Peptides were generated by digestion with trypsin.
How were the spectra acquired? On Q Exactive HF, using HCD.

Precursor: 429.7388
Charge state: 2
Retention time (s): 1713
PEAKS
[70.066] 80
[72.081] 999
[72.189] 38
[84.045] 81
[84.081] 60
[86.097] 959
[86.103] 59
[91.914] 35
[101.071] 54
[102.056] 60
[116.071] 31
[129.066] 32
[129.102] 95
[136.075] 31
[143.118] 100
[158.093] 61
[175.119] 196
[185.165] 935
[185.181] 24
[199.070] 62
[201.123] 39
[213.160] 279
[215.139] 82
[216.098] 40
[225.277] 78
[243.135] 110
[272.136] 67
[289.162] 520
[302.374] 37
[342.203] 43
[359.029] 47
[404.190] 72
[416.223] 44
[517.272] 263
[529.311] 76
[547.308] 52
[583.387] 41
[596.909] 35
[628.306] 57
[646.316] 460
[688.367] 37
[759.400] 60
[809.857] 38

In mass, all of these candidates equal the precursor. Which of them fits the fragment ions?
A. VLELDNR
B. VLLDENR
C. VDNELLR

It is A, VLELDNR. In terms of matched b and y ions, the counts are 8 for A, 5 for B and 2 for C.

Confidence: 99%
Matched peaks: 72.08 = Imm-V, 84.05 = Imm-E-18, 86.10 = Imm-L/I, 102.06 = Imm-E, 158.09 = y1-17, 175.12 = y1, 185.17 = a2, 213.16 = b2, 215.14 = int. LE-28, 243.14 = int. LE, 272.14 = y2-17, 289.16 = y2, 342.20 = b3, 404.19 = y3, 517.27 = y4, 628.31 = y5-18, 646.32 = y5, 759.40 = y6